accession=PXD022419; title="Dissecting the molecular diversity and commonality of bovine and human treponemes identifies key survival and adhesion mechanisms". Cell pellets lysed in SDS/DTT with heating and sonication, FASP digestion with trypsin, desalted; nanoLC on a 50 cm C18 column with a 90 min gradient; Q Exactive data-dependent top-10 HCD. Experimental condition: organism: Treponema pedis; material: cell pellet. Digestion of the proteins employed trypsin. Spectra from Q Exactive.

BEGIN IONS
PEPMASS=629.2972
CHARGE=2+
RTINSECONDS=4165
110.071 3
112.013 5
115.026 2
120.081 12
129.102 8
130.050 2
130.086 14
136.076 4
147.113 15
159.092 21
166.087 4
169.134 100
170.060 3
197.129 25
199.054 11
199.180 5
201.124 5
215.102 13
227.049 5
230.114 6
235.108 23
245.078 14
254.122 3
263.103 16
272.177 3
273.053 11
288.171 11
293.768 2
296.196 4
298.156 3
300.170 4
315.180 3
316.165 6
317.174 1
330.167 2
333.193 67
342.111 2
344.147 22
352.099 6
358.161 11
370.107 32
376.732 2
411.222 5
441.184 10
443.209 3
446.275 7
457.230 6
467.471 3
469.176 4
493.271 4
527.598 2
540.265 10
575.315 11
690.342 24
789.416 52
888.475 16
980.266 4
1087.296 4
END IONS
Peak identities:
129.102,y1-18
130.086,y1-17
147.113,y1
159.092,immonium W
169.134,int. PV-28
197.129,int. PV
215.102,int. VD
245.078,int. DE
272.177,int. IW-28
273.053,b2
296.196,int. PVV
300.170,int. IW
315.180,y2-18
316.165,y2-17
333.193,y2
342.111,a3
344.147,int. VDE
352.099,b3-18
358.161,int. DEI
370.107,b3
411.222,int. PVVD
446.275,y3
457.230,int. VDEI
469.176,b4
493.271,y8(2+)
540.265,int. PVVDE
575.315,y4
690.342,y5
789.416,y6
888.475,y7
Best hit: C[+39.9949]EPVVDEIWK
Confidence: fair, 75%
Other contenders: something else - speculative, 25%
Measured neutral mass: 1256.580 Da